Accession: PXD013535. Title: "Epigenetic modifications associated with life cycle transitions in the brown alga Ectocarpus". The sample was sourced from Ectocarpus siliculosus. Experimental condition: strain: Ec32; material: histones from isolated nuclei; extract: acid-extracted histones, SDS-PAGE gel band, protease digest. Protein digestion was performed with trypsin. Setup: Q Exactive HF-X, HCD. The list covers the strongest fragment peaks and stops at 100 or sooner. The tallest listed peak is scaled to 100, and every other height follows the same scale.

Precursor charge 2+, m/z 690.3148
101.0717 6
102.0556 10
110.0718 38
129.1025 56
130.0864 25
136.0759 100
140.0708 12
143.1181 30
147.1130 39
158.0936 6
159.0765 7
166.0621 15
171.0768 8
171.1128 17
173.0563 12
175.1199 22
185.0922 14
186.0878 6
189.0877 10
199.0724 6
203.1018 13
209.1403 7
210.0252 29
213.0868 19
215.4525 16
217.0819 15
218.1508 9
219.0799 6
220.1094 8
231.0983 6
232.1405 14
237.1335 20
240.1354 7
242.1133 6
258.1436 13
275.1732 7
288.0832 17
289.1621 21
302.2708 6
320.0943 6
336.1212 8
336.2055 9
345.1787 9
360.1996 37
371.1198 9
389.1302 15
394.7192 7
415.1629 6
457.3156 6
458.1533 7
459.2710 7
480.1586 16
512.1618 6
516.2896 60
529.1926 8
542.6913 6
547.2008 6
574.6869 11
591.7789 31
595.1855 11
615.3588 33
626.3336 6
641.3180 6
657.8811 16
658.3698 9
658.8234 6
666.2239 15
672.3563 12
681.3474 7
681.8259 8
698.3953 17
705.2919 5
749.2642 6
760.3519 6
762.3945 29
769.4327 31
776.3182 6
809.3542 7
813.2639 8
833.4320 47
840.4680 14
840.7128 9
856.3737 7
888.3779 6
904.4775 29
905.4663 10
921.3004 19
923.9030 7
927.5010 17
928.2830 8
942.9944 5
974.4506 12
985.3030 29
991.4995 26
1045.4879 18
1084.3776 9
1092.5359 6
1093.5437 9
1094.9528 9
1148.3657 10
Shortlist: {"GDDTSAAM(+15.99)VGVAGGR": "99%"}
Formula: C53H90N18O23S | Calculated monoisotopic mass: 1378.6147 Da | Mass error: +0.3 ppm | Backbone bonds with an ion: 13 of 14 | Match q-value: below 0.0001 | Protein's organism: Ectocarpus siliculosus | Observed mass: 1378.615 Da | Residues whose order the peaks leave open: G1-D2
Fragment matches: 175.12 = y1, 232.14 = y2, 289.16 = y3, 360.20 = y4, 459.27 = y5, 516.29 = y6, 615.36 = y7, 762.39 = y8, 833.43 = y9, 904.48 = y10, 991.50 = y11, 173.06 = b2, 288.08 = b3, 389.13 = b4, 547.20 = b6, 158.09 = y1-17, 698.40 = y8-64, 769.43 = y9-64, 840.47 = y10-64, 927.50 = y11-64, 371.12 = b4-18, 458.15 = b5-18, 529.19 = b6-18, 186.09 = AGG internal